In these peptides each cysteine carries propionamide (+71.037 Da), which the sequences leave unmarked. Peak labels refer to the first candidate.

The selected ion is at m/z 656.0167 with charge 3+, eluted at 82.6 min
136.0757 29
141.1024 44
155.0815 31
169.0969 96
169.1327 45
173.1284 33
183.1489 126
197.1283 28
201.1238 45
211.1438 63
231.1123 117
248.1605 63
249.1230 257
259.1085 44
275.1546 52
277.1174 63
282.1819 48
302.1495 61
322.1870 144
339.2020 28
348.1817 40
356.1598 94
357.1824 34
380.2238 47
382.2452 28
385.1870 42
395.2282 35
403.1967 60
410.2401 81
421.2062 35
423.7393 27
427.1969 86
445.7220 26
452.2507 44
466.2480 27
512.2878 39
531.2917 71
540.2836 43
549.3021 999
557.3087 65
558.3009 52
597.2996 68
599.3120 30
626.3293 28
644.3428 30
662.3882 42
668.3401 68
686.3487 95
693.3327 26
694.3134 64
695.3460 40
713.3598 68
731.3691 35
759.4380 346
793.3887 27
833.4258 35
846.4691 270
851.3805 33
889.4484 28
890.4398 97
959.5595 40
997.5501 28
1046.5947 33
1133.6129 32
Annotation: 248.1605 [y2], 395.2282 [y3], 452.2507 [y4], 549.3021 [y5], 275.1546 [y5^2+], 662.3882 [y6], 759.4380 [y7], 380.2238 [y7^2+], 846.4691 [y8], 423.7393 [y8^2+], 959.5595 [y9], 1046.5947 [y10], 1133.6129 [y11], 277.1174 [b2], 686.3487 [b7], 833.4258 [b8], 531.2917 [y5-H2O], 259.1085 [b2-H2O], 356.1598 [b3-H2O], 427.1969 [b4-H2O], 540.2836 [b5-H2O], 597.2996 [b6-H2O], 668.3401 [b7-H2O], 249.1230 [a2], 141.1024 [int PA-CO], 155.0815 [int PG], 169.0969 [int PA], 173.1284 [int SL-CO], 183.1489 [int PI-CO], 201.1238 [int SL], 211.1438 [int PI], 282.1819 [int PAL], 302.1495 [int PGF], 339.2020 [int PALG], 403.1967 [int PGFT], 410.2401 [int PALGA], 512.2878 [int PIPGF], 557.3087 [int PALGAF]
Candidate peptides:
1. EFPALGAFSSLSPIPGFTK 99%
Modified residues: none; Calculated monoisotopic mass: 1965.0248 Da; Error: +1.8 ppm; Explained intensity: 76%; Bond coverage: 12 of 18; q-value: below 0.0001; Source protein: Malonyl-CoA decarboxylase, mitochondrial (MLYCD, A5PJC5); Residues: 324-342; Residues the ladder does not order: E1-F2, P3-A7, T18-K19

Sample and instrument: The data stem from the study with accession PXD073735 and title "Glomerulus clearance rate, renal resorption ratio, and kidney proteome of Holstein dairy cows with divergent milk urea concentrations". Sample source (organism): Bos taurus. Sample details: strain: German Holstein; material: kidney cortex and medulla; medium: total mixed ration, 15% crude protein. Cleaved with trypsin. MS/MS acquired on Q Exactive HF.